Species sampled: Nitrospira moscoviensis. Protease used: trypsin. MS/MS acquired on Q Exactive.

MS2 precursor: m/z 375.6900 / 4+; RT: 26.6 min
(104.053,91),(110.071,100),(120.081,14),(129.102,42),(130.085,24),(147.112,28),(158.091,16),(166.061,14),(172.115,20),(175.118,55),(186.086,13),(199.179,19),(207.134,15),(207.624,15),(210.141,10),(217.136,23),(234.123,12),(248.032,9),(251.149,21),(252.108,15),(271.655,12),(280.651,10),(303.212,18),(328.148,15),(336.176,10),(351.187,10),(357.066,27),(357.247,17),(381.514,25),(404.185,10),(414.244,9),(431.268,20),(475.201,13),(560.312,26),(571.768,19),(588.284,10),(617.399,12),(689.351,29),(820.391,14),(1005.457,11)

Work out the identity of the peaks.
imm. H at 110.071, imm. M at 104.053, y_1 at 175.118, y_5 at 689.351, y_4 at 560.312, y_9 3+ at 381.514, a_2 at 217.136, int LH at 251.149, y_3 at 431.268, y_9 2+ at 571.768, y_2 at 303.212, y_1-NH3 at 158.091, y_3-NH3 2+ at 207.624, int HN at 252.108, y_6 at 820.391, int NA at 186.086, y_4-H2O 2+ at 271.655, y_5-H2O 2+ at 336.176, y_3-NH3 at 414.244

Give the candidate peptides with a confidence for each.
MLLHNAMEEQKR, confident

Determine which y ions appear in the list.
y1, y2, y3, y4, y5, y6 and y9.

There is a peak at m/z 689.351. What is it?
The peak at m/z 689.351 belongs to y_5, i.e. the last 5 residues (EEQKR), charge 1+.

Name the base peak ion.
The m/z 110.071 peak is imm. H, meaning the immonium ion of histidine.